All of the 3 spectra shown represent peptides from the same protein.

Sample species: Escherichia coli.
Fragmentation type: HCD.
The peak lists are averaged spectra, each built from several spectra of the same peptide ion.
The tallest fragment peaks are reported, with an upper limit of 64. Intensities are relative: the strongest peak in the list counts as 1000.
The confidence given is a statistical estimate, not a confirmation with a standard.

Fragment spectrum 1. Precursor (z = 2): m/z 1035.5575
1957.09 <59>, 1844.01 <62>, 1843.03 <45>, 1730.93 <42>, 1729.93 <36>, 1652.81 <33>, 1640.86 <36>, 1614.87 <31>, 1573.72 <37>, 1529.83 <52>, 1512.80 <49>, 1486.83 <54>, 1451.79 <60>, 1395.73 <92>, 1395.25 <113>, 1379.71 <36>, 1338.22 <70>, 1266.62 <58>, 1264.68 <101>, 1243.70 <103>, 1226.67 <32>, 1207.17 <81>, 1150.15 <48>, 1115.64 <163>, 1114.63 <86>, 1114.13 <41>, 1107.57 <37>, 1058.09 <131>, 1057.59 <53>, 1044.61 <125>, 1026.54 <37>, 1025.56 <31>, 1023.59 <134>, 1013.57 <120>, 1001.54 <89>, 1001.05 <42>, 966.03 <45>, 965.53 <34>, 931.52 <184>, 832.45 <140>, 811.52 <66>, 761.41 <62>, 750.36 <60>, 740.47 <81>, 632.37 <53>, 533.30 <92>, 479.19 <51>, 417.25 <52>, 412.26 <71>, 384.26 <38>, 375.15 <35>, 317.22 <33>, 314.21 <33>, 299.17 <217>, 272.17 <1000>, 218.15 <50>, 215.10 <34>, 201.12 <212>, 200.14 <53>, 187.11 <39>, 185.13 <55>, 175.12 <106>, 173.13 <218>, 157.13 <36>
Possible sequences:
1) ALNLQDK[+43.9898]QAIVAEVSEVAK | 0.99
Assigned peaks: 299.17 [b3+], 201.12 [y2-NH3+], 931.52 [y9+], 1115.64 [y11+], 832.45 [y8+], 1044.61 [y10+], 1243.70 [y12+], 533.30 [y5+], 412.26 [b4+], 761.41 [y7+], 185.13 [b2+], 632.37 [y6+], 200.14 [y2-H2O+], 218.15 [y2+], 1512.80 [y14-H2O+], 384.26 [a4+], 1640.86 [y15-H2O+], 157.13 [a2+], 317.22 [y3+], 1226.67 [y12-NH3+]

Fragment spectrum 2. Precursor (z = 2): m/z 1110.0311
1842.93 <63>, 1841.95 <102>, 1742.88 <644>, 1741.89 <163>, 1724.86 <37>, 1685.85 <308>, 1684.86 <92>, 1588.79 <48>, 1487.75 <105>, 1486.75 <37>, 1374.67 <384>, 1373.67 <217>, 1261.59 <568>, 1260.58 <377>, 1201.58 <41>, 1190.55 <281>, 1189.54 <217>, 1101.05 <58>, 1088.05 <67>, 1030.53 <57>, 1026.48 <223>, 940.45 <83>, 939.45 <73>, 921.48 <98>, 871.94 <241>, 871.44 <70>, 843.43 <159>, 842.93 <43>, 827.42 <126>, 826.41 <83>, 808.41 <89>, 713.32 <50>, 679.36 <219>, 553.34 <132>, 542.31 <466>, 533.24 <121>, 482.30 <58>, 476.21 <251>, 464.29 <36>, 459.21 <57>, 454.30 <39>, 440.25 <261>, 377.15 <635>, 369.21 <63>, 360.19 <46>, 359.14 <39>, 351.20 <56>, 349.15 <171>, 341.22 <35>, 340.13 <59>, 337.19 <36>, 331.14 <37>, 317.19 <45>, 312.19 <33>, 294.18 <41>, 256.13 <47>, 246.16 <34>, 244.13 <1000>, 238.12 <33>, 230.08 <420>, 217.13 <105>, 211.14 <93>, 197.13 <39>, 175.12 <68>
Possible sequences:
1) DAF[+44.9851]VGPTLIAYSMEHPGAAAR | 0.99
Assigned peaks: 1261.59 [y12+ iso1], 542.31 [y6+], 1260.58 [y12+], 1190.55 [y11+ iso1], 1026.48 [y10+], 679.36 [y7+], 1189.54 [y11+], 1373.67 [y13+], 349.15 [internal-F[+44.9851]VG], 1741.89 [y17+], 1684.86 [y16+], 808.41 [y8+], 940.45 [y9+ iso1], 939.45 [y9+], 871.44 [y17++], 175.12 [y1+], 369.21 [internal-GPTL], 1030.53 [b10+], 256.13 [internal-GPT], 317.19 [y3+], 842.93 [y16++], 294.18 [internal-PTL-H2O], 1486.75 [y14+], 1724.86 [y17-NH3+], 246.16 [y2+], 312.19 [internal-PTL], 238.12 [internal-GPT-H2O]

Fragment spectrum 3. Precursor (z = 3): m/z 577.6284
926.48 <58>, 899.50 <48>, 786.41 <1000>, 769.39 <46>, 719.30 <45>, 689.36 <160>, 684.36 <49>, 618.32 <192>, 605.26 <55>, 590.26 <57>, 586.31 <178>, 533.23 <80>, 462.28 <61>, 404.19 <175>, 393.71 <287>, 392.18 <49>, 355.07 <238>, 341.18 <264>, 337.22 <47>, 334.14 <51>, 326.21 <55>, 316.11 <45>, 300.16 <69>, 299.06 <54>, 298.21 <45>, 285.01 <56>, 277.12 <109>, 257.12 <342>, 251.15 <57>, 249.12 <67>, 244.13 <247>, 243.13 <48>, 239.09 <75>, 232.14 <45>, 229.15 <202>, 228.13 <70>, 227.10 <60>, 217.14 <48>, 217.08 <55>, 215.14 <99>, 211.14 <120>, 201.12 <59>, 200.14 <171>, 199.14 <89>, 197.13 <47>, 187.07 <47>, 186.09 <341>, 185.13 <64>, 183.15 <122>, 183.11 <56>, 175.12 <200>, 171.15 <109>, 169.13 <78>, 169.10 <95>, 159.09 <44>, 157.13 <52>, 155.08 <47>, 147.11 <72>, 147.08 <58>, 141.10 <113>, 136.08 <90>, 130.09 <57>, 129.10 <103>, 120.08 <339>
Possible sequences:
1) [+43.0058]-AAAFEGELIPASQIDR | 0.99
Assigned peaks: 786.41 [y7+], 257.12 [b3+], 186.09 [b2+], 120.08 [imm F], 393.71 [y7++], 175.12 [y1+], 618.32 [y5+], 404.19 [b4+], 689.36 [y6+], 183.15 [internal-IP-CO], 211.14 [internal-IP], 141.10 [internal-PA-CO], 277.12 [internal-FE], 215.14 [internal-EL-CO], 169.10 [internal-PA], 533.23 [b5+], 300.16 [internal-GEL], 249.12 [internal-FE-CO], 590.26 [b6+], 334.14 [internal-FEG], 899.50 [y8+], 243.13 [internal-EL], 187.07 [internal-EG], 316.11 [internal-EGE], 719.30 [b7+]

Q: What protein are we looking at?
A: Large ribosomal subunit protein uL10 (rplJ, P0A7J3).

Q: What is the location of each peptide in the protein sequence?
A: ALNLQDKQAIVAEVSEVAK (2-20), DAFVGPTLIAYSMEHPGAAAR (74-94), AAAFEGELIPASQIDR (110-125).

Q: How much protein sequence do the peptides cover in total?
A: The covered part amounts to 56 of 165 residues (34%).